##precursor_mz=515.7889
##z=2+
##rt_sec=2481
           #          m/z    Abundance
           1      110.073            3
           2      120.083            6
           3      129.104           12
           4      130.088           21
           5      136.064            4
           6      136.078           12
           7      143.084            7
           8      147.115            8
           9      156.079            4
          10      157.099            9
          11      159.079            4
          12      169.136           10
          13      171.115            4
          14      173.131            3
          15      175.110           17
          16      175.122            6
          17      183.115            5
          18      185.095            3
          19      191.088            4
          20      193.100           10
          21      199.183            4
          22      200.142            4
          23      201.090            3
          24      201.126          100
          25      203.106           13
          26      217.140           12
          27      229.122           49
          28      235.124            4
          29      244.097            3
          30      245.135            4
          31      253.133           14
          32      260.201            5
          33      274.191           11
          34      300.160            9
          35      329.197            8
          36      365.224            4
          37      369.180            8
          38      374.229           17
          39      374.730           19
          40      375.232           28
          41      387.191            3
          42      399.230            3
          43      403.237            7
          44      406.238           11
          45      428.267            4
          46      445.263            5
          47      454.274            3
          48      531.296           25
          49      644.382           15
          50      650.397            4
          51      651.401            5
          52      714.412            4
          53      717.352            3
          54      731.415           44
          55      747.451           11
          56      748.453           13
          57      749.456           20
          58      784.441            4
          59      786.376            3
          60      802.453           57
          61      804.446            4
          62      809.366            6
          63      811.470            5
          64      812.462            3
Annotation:
- 159.079: int AS
- 175.122: y(1)
- 201.126: a(2)
- 229.122: b(2)
- 274.191: y(2)
- 300.160: b(3)
- 369.180: b(4)-H2O
- 387.191: b(4)
- 403.237: y(3)
- 531.296: y(4)
- 644.382: y(5)
- 731.415: y(6)
- 784.441: y(7)-H2O
- 802.453: y(7)
Sequence: DLASIQEVR, confident
Modifications: none
Molecular formula: C43H75N13O16
Calculated monoisotopic mass: 1029.5455 Da
Share of listed intensity explained: 46%
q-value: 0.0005

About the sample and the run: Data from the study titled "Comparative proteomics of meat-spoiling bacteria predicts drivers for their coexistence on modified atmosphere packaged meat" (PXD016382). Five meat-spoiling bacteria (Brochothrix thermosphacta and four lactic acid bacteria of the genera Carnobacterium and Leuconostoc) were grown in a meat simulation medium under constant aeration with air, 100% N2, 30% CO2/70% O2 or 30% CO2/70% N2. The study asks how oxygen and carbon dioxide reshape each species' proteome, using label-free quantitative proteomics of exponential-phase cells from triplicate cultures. The peptides result from digestion with trypsin. Fragmentation: HCD; instrument: Q Exactive HF-X.